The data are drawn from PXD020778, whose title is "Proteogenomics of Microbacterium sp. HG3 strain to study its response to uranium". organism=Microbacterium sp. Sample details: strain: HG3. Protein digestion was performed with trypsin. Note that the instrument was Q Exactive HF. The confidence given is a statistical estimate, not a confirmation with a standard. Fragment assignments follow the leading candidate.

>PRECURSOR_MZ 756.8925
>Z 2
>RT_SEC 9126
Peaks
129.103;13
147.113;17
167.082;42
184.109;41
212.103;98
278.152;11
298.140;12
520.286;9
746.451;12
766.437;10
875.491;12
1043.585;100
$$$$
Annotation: 147.113 -> y1 +K, 278.152 -> y2 +M, 520.286 -> y4 +EL, 746.451 -> y6 +LL, 875.491 -> y7 +E, 1043.585 -> y9 +PA, 129.103 -> y1-18, 184.109 -> internal-PN-28, 212.103 -> internal-PN, 298.140 -> internal-PAE
Sequence: (-17.03)-QFPNPAELLELMK
Confidence: very high, 99%
Elemental formula: C70H109N15O20S
Monoisotopic mass: 1511.7694 Da
Precursor error: +0.7 ppm
Matched intensity: 86%
Bond coverage: 6 of 12
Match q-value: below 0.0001